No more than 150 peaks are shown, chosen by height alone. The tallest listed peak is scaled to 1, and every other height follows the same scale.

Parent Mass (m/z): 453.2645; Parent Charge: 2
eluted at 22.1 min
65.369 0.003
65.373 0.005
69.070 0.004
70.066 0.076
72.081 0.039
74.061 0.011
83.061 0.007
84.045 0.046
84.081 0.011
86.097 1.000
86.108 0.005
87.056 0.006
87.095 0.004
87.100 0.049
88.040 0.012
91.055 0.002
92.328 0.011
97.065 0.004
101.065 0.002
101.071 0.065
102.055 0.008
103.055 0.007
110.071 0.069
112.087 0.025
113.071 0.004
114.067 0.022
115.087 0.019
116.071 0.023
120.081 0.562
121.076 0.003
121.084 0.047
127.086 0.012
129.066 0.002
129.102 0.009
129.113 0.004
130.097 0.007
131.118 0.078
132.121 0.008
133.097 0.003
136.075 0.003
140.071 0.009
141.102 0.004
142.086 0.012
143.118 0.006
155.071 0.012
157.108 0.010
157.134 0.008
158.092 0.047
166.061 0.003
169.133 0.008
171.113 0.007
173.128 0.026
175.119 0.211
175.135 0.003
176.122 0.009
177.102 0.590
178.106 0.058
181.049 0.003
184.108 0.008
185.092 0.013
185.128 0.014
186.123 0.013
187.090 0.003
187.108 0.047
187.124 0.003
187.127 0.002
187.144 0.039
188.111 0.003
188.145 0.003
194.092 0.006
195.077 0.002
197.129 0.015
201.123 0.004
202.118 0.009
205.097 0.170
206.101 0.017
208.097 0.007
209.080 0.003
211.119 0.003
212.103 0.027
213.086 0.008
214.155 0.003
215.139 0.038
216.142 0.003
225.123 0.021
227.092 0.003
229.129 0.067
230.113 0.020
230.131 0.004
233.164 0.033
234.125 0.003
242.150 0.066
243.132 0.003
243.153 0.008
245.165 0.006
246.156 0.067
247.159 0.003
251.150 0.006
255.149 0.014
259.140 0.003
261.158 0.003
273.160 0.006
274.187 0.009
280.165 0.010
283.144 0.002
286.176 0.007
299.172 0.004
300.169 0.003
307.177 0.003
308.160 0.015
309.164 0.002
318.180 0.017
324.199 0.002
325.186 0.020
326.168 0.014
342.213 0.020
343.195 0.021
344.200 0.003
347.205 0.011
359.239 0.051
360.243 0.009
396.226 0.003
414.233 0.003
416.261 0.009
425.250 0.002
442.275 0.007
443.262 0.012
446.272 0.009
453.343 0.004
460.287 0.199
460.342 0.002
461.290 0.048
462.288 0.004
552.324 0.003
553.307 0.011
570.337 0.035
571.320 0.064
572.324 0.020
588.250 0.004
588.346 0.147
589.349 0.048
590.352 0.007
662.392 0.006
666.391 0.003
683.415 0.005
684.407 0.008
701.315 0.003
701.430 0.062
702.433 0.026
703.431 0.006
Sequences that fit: {"GFLQTLAR": "99%"}
Theoretical neutral mass: 904.5131 Da | Mass error: +1.5 ppm | Explained intensity: 82% | Bond coverage: 6 of 7 | Measured neutral mass: 904.514 Da
Marked peaks:
| m/z | ion |
|---|---|
| 175.119 | y1 |
| 246.156 | y2 |
| 359.239 | y3 |
| 460.287 | y4 |
| 588.346 | y5 |
| 701.430 | y6 |
| 205.097 | b2 |
| 318.180 | b3 |
| 157.108 | y1-H2O |
| 158.092 | y1-NH3 |
| 229.129 | y2-NH3 |
| 342.213 | y3-NH3 |
| 442.275 | y4-H2O |
| 443.262 | y4-NH3 |
| 570.337 | y5-H2O |
| 571.320 | y5-NH3 |
| 683.415 | y6-H2O |
| 684.407 | y6-NH3 |
| 300.169 | b3-H2O |
| 177.102 | a2 |
| 157.134 | int. LA-CO |
| 185.128 | int. LA |
| 187.144 | int. TL-CO |
| 197.129 | int. TL-H2O |
| 202.118 | int. QT-CO |
| 212.103 | int. QT-H2O |
| 214.155 | int. LQ-CO |
| 215.139 | int. TL |
| 230.113 | int. QT |
| 233.164 | int. FL-CO |
| 242.150 | int. LQ |
| 261.158 | int. FL |
| 286.176 | int. TLA |
| 325.186 | int. LQT-H2O |
| 343.195 | int. LQT |
| 414.233 | int. QTLA |
| 74.061 | imm. T |
| 84.045 | imm. Q-NH3 |
| 86.097 | imm. L/I |
| 101.071 | imm. Q |
| 112.087 | imm. R-NH3 |
| 120.081 | imm. F |
| 129.113 | imm. R |
| 121.084 | imm. F+i |
| 176.122 | y1+i |
| 178.106 | a2+i |
| 188.145 | int. TL-CO+i |
| 206.101 | b2+i |
| 216.142 | int. TL+i |
| 230.131 | y2-NH3+i |
| 243.153 | int. LQ+i |
| 247.159 | y2+i |
| 344.200 | int. LQT+i |
| 360.243 | y3+i |
| 461.290 | y4+i |
| 572.324 | y5-NH3+i |
| 589.349 | y5+i |
| 590.352 | y5+2i |
| 702.433 | y6+i |
| 703.431 | y6+2i |

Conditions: The proteins underwent trypsin digestion. Fragmented by HCD.